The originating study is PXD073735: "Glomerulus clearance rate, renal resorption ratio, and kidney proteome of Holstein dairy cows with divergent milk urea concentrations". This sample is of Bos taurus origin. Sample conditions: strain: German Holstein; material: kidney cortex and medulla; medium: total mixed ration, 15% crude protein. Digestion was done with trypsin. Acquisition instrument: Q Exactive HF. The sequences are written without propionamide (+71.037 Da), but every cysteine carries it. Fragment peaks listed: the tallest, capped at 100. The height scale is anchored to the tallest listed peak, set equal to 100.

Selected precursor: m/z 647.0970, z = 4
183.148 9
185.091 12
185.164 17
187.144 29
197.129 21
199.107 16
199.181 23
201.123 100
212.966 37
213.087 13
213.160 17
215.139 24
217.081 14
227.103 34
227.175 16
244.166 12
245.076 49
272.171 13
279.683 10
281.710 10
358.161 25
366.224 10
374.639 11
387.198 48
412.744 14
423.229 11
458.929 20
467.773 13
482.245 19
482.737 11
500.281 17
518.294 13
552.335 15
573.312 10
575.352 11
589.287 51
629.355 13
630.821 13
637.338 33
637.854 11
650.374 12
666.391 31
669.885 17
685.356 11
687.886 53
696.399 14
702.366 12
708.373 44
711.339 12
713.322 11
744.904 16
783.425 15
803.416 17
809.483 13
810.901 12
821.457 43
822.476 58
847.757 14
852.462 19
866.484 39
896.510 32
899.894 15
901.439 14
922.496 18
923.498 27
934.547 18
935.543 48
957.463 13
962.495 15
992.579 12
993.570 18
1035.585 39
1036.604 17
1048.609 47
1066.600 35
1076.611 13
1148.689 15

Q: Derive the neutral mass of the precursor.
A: A neutral mass of 2584.359 Da follows from (m/z − 1.00728) × 4.

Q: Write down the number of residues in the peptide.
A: Number of residues: 22.

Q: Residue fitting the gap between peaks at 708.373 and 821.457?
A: Here the gap is 113.084, a match for leucine or isoleucine (L/I) with its residue mass of 113.084.

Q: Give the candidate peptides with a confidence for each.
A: KPLVNNWACNPELTLIAHLPDR
Confidence in the match: near certain
Competing matches: n/a

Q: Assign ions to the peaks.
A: 387.198: y3 +PDR, 500.281: y4 +L, 637.338: y5 +H, 708.373: y6 +A, 821.457: y7 +I, 934.547: y8 +L, 467.773: y8++, 1035.585: y9 +T, 518.294: y9++, 1148.689: y10 +L, 687.886: y12++ +PE, 458.929: y12+++, 744.904: y13++ +N, 666.391: b6, 852.462: b7 +W, 923.498: b8 +A

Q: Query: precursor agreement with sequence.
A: Theoretical m/z 647.0969; mass error +0.2 ppm.

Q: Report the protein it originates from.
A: Phosphoenolpyruvate carboxykinase, cytosolic [GTP] (PCK1, Q8HYZ4), residues 204 to 225.

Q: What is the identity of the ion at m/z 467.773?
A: The signal at m/z 467.773 is annotated y8++: the last 8 residues (LIAHLPDR), charge 2+.